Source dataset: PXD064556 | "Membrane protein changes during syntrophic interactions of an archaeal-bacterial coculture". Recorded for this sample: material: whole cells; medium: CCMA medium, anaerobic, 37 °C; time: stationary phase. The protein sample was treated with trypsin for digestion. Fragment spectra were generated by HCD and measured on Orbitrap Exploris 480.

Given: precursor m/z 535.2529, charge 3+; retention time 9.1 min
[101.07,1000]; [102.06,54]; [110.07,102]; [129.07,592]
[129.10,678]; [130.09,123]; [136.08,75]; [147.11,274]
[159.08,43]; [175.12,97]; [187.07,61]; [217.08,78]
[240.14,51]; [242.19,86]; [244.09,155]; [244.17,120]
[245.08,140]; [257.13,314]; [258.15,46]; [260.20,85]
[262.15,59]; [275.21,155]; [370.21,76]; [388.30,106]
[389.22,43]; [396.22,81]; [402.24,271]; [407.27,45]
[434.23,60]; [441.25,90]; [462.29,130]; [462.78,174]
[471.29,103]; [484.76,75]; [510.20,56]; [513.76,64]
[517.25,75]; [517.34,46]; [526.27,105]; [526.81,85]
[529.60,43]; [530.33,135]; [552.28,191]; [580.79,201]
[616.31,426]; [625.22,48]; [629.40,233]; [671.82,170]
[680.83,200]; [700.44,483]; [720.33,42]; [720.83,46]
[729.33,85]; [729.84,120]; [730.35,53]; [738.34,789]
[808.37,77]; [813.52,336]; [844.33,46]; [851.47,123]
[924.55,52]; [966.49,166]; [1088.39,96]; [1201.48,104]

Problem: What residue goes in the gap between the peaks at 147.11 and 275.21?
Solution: The match is lysine (K): gap 128.10, residue mass 128.09.

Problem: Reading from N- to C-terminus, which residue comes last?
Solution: It is lysine (K).

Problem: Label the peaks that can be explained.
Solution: 101.07 = a2, 738.34 = y13++, 129.10 = y1-H2O, 129.07 = b2, 616.31 = y11++, 147.11 = y1, 580.79 = y10++, 680.83 = y12++, 552.28 = y9++, 671.82 = y12-H2O++, 966.49 = y8, 275.21 = y2, 244.09 = b3, 245.08 = int DE, 851.47 = y7, 130.09 = y1-NH3, 729.84 = y13-NH3++, 388.30 = y3, 110.07 = H immonium, 242.19 = int LK, 729.33 = y13-H2O++, 217.08 = int DE-CO, 136.08 = Y immonium, 187.07 = int AD, 102.06 = E immonium, 517.34 = y4, 389.22 = y6-NH3++, 159.08 = int AD-CO

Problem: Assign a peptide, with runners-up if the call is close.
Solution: GADEAGHDGNYELKK
P(correct): 0.99

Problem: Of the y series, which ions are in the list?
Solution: y1, y2, y3, y4, y7, y8, y9, y10, y11, y12 and y13.

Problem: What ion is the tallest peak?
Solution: m/z: 101.07 | Ion: a2 | Description: the first 2 residues (GA), charge 1+, minus CO

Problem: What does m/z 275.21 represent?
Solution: m/z 275.21 corresponds to y2, i.e. the last 2 residues (KK), charge 1+.

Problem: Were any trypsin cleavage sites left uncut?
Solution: 1; cleavage was missed after K14.